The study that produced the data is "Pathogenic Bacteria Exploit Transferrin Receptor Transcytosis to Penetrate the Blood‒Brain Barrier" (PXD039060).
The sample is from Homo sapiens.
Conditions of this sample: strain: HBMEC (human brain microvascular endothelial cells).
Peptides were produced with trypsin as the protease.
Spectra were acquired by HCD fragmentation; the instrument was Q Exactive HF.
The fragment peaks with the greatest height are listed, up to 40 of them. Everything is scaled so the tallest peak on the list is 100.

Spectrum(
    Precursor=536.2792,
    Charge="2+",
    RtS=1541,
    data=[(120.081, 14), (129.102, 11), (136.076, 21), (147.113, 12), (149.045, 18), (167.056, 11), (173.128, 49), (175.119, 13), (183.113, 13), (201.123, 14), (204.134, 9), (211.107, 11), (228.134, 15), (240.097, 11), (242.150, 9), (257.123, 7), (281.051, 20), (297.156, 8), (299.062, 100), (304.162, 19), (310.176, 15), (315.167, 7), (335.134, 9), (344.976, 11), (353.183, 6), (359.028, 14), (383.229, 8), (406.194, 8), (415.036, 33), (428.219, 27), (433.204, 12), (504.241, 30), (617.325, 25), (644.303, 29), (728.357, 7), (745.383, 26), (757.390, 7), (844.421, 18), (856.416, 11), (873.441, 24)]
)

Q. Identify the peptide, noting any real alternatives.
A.
1. LNSIGNYYK, probability 99%

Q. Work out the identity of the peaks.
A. 129.102 -> y1-H2O | 136.076 -> immonium Y | 147.113 -> y1 | 211.107 -> b2-NH3 | 228.134 -> b2 | 297.156 -> b3-H2O | 310.176 -> y2 | 315.167 -> b3 | 335.134 -> internal-GNY | 644.303 -> y5 | 757.390 -> y6 | 844.421 -> y7